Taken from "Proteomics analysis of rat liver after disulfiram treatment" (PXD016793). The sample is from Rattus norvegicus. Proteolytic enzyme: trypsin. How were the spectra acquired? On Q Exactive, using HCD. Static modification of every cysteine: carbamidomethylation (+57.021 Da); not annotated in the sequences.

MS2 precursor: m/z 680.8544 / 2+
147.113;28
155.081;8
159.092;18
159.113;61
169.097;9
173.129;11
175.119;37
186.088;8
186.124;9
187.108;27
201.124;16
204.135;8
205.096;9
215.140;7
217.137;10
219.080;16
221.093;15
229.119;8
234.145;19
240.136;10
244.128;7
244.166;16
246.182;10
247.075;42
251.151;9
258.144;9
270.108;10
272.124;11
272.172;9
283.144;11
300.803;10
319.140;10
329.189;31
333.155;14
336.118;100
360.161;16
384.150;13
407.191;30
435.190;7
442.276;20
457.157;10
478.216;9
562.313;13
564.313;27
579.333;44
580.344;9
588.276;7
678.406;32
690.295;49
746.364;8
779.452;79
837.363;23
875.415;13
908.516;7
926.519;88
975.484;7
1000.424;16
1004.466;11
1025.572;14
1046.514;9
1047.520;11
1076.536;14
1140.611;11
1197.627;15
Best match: YGDVFTVHLGPR
Confidence: 0.99
Modified residues: none
Molecular formula: C63H93N17O17
Precursor neutral mass: 1359.694 Da
Order not fixed by the main ion series: none
Assignments:
147.113;28 none
155.081;8 GP internal
159.092;18 none
159.113;61 none
169.097;9 none
173.129;11 TV-CO internal
175.119;37 y1
186.088;8 none
186.124;9 none
187.108;27 none
201.124;16 TV internal
204.135;8 none
205.096;9 none
215.140;7 none
217.137;10 none
219.080;16 none
221.093;15 b2
229.119;8 none
234.145;19 none
240.136;10 none
244.128;7 none
244.166;16 none
246.182;10 none
247.075;42 none
251.151;9 HL internal
258.144;9 none
270.108;10 none
272.124;11 GDV internal
272.172;9 y2
283.144;11 none
300.803;10 none
319.140;10 none
329.189;31 y3
333.155;14 none
336.118;100 b3
360.161;16 none
384.150;13 none
407.191;30 a4
435.190;7 b4
442.276;20 y4
457.157;10 none
478.216;9 none
562.313;13 y5-NH3
564.313;27 none
579.333;44 y5
580.344;9 none
588.276;7 none
678.406;32 y6
690.295;49 none
746.364;8 none
779.452;79 y7
837.363;23 none
875.415;13 none
908.516;7 y8-H2O
926.519;88 y8
975.484;7 none
1000.424;16 none
1004.466;11 none
1025.572;14 y9
1046.514;9 none
1047.520;11 none
1076.536;14 none
1140.611;11 y10
1197.627;15 y11